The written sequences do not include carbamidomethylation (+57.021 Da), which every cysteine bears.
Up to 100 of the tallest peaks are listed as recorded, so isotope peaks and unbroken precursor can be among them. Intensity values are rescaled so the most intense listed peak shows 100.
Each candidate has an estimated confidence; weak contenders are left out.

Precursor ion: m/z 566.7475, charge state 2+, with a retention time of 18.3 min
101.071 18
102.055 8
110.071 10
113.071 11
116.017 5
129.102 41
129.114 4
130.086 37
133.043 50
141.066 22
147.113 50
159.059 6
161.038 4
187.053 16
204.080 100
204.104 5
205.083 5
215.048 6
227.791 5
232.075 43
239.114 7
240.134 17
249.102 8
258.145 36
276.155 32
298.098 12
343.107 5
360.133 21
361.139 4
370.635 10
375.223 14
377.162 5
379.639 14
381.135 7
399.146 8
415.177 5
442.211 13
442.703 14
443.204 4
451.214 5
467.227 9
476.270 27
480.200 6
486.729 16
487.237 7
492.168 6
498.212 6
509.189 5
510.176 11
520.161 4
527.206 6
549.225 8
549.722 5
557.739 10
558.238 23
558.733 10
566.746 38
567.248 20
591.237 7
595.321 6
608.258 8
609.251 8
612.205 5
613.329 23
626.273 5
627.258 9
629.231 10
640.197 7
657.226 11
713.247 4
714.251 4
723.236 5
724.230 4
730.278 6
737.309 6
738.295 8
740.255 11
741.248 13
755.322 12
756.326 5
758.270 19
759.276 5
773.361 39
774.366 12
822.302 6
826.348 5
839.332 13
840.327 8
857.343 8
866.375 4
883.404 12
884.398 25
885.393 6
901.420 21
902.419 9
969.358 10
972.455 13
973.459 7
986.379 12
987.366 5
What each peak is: 147.113 -> y1; 276.155 -> y2; 375.223 -> y3; 476.270 -> y4; 613.329 -> y5; 773.361 -> y6; 901.420 -> y7; 451.214 -> y7^2; 972.455 -> y8; 486.729 -> y8^2; 232.075 -> b2; 360.133 -> b3; 520.161 -> b4; 657.226 -> b5; 758.270 -> b6; 379.639 -> b6^2; 857.343 -> b7; 986.379 -> b8; 129.102 -> y1-H2O; 130.086 -> y1-NH3; 258.145 -> y2-H2O; 595.321 -> y5-H2O; 883.404 -> y7-H2O; 884.398 -> y7-NH3; 442.211 -> y7-H2O^2; 442.703 -> y7-NH3^2; 343.107 -> b3-NH3; 640.197 -> b5-NH3; 740.255 -> b6-H2O; 741.248 -> b6-NH3; 370.635 -> b6-H2O^2; 839.332 -> b7-H2O; 969.358 -> b8-NH3; 133.043 -> a1; 204.080 -> a2; 492.168 -> a4; 629.231 -> a5; 730.278 -> a6; 557.739 -> precursor-H2O^2; 558.238 -> precursor-NH3^2; 566.746 -> precursor^2; 239.114 -> internal HT; 298.098 -> internal CH; 381.135 -> internal CHT-H2O; 399.146 -> internal CHT; 467.227 -> internal HTVE; 498.212 -> internal CHTV; 527.206 -> internal QCHT; 101.071 -> immonium Q; 102.055 -> immonium E; 110.071 -> immonium H; 205.083 -> a2 M+1; 361.139 -> b3 M+1; 443.204 -> y7-NH3^2 M+1; 567.248 -> precursor^2 M+1; 759.276 -> b6 M+1; 774.366 -> y6 M+1; 902.419 -> y7 M+1; 973.459 -> y8 M+1
Ranked matches:
1) CAQCHTVEK (prob. 0.99)
Mods: only the fixed ones
Elemental formula: C44H73N15O16S2
Matched intensity: 78%
Bonds covered: 8 of 8
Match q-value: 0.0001
Precursor neutral mass: 1131.480 Da
Residues whose order the peaks leave open: none

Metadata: The sample is from Mus musculus. The proteins were cleaved with trypsin. Acquisition details: instrument Orbitrap Exploris 480, fragmentation HCD.